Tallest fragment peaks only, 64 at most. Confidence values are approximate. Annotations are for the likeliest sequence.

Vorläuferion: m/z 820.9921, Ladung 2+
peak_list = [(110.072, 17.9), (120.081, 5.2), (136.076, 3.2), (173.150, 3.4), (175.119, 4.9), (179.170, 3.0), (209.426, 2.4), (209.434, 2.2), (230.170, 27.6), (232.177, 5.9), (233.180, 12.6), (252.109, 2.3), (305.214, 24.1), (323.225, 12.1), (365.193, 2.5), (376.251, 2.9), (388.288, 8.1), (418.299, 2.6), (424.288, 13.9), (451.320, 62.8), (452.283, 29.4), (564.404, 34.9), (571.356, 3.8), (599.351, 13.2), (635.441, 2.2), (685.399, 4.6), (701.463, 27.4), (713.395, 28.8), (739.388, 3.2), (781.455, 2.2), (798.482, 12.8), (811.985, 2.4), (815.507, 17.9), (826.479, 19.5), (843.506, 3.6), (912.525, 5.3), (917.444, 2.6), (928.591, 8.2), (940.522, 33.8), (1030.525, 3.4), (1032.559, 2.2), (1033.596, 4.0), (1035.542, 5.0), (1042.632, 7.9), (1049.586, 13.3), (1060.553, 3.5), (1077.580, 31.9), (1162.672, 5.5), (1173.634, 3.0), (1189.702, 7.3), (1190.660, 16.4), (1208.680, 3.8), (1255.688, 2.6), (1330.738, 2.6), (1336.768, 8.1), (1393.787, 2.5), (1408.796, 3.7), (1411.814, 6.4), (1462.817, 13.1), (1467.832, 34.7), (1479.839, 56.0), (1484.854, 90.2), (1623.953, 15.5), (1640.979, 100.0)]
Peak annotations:
- H immonium, 110.072
- F immonium, 120.081
- int NH, 252.109
- whole tag, 305.214
- int LNH, 365.193
- a1, 424.288
- y1, 451.320
- b1, 452.283
- y2, 564.404
- a2, 571.356
- b2, 599.351
- a3, 685.399
- y3, 701.463
- b3, 713.395
- y4-NH3, 798.482
- precursor-H2O++, 811.985
- y4, 815.507
- b4, 826.479
- a5, 912.525
- y5, 928.591
- b5, 940.522
- y6, 1042.632
- a6, 1049.586
- b6-NH3, 1060.553
- b6, 1077.580
- a7, 1162.672
- b7-NH3, 1173.634
- y7, 1189.702
- b7, 1190.660
- precursor, 1640.979
Candidate: (+304.21)-FFNLNHLK(+304.21)
Probability correct: 99%
Theoretical neutral mass: 1639.9695 Da | Error: +0.1 ppm | Intensity explained: 61% | Bonds covered: 7 of 7 | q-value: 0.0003 | Protein: Cytoplasmic aconitate hydratase (LOC103055484, A0A9F5J0C0) | Residues: 21-28 | Taxon: Python bivittatus | Residues the ladder does not order: none

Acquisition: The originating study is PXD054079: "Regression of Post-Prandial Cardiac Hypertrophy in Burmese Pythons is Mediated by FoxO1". Species of origin: Python bivittatus. The protease here was trypsin. The instrument used was Q Exactive HF-X. Where isotope peaks gave a fragment's charge, it was converted to its singly charged m/z.